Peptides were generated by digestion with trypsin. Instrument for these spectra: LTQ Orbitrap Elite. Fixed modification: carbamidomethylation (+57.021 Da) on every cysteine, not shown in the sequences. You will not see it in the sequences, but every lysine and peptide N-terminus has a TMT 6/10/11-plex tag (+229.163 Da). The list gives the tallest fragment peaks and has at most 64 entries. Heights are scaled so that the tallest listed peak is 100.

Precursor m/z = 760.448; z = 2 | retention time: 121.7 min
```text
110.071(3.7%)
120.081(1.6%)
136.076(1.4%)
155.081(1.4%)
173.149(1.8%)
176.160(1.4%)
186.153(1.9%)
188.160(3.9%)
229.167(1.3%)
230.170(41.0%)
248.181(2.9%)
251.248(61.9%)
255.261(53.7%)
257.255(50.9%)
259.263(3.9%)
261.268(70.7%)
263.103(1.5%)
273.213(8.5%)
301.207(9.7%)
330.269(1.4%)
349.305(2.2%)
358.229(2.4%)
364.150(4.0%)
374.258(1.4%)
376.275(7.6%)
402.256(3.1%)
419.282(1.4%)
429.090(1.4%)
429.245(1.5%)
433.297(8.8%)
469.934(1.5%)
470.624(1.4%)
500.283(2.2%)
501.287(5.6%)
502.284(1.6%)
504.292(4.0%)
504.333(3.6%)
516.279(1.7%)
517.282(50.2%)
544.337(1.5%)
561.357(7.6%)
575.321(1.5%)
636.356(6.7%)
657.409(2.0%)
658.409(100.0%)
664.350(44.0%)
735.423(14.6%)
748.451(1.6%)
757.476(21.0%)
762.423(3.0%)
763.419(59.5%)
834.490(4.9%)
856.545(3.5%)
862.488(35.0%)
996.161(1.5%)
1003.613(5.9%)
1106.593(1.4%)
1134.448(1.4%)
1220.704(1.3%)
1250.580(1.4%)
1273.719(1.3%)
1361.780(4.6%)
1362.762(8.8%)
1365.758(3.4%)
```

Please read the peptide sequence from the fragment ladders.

The neutral mass is 1518.881 Da for the 2+ precursor at m/z 760.448.

y series, C-terminal end first, starting from the mass of water plus a proton (19.018):
y1 376.275: +357.257 = K(+229.16)
y2 433.297: +57.022 = G
y3 504.333: +71.036 = A
y4 561.357: +57.024 = G
y5 658.409: +97.052 = P
y6 757.476: +99.067 = V
y7 856.545: +99.069 = V
y8 1003.613: +147.068 = F
From the final y ion to the whole peptide (MH+): 516.28 = a gap, perhaps T + W, after taking off the terminal +229.16

For the b series, read from the N-terminus and start from a proton (1.007):
b1 301.207: +300.200 = A with the terminal +229.16
b2 402.256: +101.049 = T
b3 517.282: +115.026 = D
b4 664.350: +147.068 = F
b5 763.419: +99.069 = V
b6 862.488: +99.069 = V

matched_peptide = ATDFVVPGAGK; calculated_mass = 1518.881 Da.

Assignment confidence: firm, 99%
Fragment matches: 120.081 immonium F | 155.081 internal PG | 230.170 whole tag | 263.103 internal DF | 273.213 a1 | 301.207 b1 | 364.150 internal TDF | 374.258 a2 | 376.275 y1 | 402.256 b2 | 433.297 y2 | 504.333 y3 | 517.282 b3 | 561.357 y4 | 636.356 a4 | 658.409 y5 | 664.350 b4 | 735.423 a5 | 757.476 y6 | 763.419 b5 | 834.490 a6 | 856.545 y7 | 862.488 b6 | 1003.613 y8